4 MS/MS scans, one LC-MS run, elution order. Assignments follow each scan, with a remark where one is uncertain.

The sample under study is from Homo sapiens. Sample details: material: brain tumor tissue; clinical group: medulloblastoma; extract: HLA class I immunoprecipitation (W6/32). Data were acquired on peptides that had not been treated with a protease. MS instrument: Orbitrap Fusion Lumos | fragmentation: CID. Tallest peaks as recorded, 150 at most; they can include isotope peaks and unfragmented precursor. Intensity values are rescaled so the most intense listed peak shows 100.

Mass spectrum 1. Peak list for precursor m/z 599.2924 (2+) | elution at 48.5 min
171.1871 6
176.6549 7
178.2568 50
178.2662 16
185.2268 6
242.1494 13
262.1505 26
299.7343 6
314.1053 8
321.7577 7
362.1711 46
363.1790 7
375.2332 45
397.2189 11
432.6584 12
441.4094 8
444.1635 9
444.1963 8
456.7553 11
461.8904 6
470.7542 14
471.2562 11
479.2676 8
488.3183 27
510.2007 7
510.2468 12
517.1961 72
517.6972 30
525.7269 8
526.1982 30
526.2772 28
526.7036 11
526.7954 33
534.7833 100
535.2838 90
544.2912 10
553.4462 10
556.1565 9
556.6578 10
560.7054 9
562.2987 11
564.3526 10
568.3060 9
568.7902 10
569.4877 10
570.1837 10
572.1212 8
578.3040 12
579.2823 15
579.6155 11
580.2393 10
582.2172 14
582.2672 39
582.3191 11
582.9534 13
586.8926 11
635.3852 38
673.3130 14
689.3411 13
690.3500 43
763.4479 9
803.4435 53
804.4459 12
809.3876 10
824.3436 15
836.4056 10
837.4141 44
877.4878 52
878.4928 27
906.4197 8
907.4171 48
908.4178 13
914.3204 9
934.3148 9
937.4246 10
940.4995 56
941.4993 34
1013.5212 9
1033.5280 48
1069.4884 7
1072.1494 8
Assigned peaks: y3+ 362.1711, y7+ 906.4197, y8+ 1069.4884, b4+ 526.2772, b5+ 689.3411, b6+ 836.4056
Best match: KYPHYFPVM[Oxidation]
Conf.: 90%
Chemical formula: C59H80N12O13S; Neutral mass: 1196.570 Da; Order not fixed by the main ion series: P3-H4, P7-M9

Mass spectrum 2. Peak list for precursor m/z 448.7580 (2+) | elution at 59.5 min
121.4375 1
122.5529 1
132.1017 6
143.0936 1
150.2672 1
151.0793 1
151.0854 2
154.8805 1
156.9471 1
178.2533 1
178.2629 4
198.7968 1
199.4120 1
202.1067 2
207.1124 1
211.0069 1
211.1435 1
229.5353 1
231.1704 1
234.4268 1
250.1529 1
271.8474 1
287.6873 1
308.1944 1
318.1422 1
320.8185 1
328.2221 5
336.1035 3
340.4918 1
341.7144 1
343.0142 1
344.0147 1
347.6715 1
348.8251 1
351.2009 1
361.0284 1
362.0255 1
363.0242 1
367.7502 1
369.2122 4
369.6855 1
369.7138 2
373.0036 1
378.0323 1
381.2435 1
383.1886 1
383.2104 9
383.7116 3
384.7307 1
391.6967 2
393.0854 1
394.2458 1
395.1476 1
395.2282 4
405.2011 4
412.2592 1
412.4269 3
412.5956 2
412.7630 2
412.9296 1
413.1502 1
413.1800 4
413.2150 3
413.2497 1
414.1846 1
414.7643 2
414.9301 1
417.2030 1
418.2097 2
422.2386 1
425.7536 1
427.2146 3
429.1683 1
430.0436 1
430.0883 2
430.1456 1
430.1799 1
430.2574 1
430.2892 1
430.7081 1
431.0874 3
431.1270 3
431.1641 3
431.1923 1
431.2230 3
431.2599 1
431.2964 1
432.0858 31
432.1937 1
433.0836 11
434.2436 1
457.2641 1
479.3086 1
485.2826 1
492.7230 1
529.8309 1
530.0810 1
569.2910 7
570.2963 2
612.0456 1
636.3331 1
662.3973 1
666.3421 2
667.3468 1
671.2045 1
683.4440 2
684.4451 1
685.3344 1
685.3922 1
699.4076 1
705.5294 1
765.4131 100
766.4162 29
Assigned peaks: y1+ 132.1017, y2+ 231.1704, y3+ 328.2221, y4+ 457.2641, b2+ 211.1435, b6+ 569.2910, b7+ 666.3421, b8+ 765.4131, b5-H2O+ 422.2386, b6+ M+1 570.2963, b7+ M+1 667.3468, b8+ M+1 766.4162
Best match: LPAASEPVI
Conf.: 50%
Also possible: LSPPSSPVI, probability 20%
Different peptides fit this precursor.
Neutral mass: 895.501 Da

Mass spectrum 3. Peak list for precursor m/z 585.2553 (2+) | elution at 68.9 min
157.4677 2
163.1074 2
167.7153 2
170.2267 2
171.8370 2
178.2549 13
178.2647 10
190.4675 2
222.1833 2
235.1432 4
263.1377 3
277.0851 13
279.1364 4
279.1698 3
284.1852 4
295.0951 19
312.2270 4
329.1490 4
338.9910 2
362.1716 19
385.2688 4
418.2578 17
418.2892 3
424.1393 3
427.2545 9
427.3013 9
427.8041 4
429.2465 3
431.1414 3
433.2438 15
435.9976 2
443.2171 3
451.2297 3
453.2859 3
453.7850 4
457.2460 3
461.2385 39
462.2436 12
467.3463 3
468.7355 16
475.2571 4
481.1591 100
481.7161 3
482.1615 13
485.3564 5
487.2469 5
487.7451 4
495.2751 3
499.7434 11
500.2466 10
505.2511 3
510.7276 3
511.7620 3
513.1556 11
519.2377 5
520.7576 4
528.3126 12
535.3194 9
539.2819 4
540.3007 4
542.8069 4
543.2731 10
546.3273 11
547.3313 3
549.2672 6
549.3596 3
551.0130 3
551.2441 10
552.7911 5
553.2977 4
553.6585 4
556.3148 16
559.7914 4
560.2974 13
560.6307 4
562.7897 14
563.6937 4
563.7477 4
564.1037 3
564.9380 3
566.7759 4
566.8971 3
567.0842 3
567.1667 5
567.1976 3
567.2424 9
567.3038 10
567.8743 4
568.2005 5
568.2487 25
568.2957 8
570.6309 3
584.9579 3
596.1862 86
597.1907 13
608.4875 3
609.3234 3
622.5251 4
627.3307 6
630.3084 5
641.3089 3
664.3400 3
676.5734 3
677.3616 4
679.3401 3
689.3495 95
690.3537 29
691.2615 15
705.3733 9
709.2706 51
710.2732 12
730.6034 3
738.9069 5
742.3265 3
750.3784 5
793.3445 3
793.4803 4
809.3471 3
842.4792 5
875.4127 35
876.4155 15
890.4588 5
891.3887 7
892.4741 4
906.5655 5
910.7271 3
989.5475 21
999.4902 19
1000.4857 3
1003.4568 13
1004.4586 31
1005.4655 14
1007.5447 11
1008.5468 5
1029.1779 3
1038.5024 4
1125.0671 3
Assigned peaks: y2+ 295.0951, y3+ 424.1393, y4+ 481.1591, y5+ 596.1862, y6+ 709.2706, b3+ 362.1716, b4+ 461.2385, b6+ 689.3495, b8+ 875.4127, b9+ 1004.4586, y2-H2O+ 277.0851, y6-H2O+ 691.2615, b5-H2O+ 556.3148, a4+ 433.2438, int. DGEE 431.1414, int. FDVL 475.2571, b4+ M+1 462.2436, y4+ M+1 482.1615, y5+ M+1 597.1907, b6+ M+1 690.3537, y6+ M+1 710.2732, b8+ M+1 876.4155, b9+ M+1 1005.4655
Best match: VFDVLDGEEM[Oxidation]
Conf.: 99%
Chemical formula: C50H76N10O20S; Neutral mass: 1168.496 Da; Order not fixed by the main ion series: V1-D3

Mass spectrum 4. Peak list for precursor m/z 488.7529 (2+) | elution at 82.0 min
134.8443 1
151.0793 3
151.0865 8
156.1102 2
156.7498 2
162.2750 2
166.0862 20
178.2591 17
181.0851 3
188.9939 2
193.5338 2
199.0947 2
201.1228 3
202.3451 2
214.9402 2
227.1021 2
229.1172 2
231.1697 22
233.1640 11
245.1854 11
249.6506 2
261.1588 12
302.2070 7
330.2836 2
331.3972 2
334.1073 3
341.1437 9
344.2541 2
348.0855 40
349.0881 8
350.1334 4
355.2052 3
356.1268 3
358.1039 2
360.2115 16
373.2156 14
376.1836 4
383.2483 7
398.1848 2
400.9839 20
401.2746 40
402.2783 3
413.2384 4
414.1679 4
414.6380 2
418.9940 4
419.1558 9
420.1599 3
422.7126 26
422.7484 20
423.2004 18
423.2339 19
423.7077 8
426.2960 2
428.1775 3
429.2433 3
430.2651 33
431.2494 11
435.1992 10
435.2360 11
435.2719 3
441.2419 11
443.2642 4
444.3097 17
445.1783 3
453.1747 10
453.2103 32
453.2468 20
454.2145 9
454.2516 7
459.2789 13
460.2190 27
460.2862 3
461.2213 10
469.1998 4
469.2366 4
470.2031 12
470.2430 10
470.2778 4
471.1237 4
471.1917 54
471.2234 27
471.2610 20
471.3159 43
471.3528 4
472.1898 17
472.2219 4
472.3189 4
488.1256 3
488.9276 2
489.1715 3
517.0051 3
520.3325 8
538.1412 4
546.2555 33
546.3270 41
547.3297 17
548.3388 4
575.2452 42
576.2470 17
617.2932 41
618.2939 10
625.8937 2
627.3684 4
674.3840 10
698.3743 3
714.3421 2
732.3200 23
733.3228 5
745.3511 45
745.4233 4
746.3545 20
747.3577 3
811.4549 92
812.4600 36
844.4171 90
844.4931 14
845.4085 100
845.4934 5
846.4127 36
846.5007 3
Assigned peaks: y2+ 245.1854, y3+ 360.2115, y4+ 431.2494, y6+ 627.3684, b3+ 350.1334, b5+ 546.2555, b6+ 617.2932, b7+ 732.3200, b8+ 845.4085, y4-H2O+ 413.2384, b6+ M+1 618.2939, b7+ M+1 733.3228, b8+ M+1 846.4127
Best match: YADPVADLL
Conf.: 99%
Chemical formula: C45H69N9O15; Neutral mass: 975.491 Da; Order not fixed by the main ion series: Y1-D3, P4-V5
Apparently also in the isolation window: VYVAIQAVL, charge 2, m/z 488.30; its peaks: y2+ 231.1697, y3+ 302.2070, y4+ 430.2651, b5+ 546.3270, b6+ 674.3840, b7+ 745.4233, b8+ 844.4931